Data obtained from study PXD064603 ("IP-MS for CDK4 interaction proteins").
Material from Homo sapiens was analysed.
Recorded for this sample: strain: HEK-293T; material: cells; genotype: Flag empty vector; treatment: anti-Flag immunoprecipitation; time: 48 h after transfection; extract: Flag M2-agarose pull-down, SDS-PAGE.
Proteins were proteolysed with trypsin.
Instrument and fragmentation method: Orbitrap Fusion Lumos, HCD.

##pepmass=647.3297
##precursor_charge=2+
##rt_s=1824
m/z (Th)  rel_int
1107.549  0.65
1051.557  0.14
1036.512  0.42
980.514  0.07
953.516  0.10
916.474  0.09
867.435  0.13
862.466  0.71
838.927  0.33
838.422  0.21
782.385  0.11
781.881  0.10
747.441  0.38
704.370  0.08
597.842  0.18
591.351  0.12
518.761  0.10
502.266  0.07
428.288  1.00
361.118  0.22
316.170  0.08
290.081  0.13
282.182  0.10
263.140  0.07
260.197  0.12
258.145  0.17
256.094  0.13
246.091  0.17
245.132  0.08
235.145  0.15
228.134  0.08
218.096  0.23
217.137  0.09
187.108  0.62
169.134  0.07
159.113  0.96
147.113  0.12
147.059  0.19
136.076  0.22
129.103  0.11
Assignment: SVAC(+71.04)DVGYPALK
P(correct): 90%
Mods: propionamide on C4
Molecular formula: C57H92N14O18S
Error: +1.1 ppm
Share of listed intensity explained: 72%
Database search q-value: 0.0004
Stretches of unproven order: S1-V2, V6-G7, P9-A10
Identified fragments: 147.113 (y1), 260.197 (y2), 428.288 (y4), 591.351 (y5), 747.441 (y7), 862.466 (y8), 1036.512 (y9), 518.761 (y9^2), 1107.549 (y10), 187.108 (b2), 258.145 (b3), 129.103 (y1-H2O), 159.113 (a2), 218.096 (internal AC(+71.04)-CO), 246.091 (internal AC(+71.04)), 282.182 (internal PAL), 290.081 (internal C(+71.04)D), 361.118 (internal AC(+71.04)D), 136.076 (immonium Y)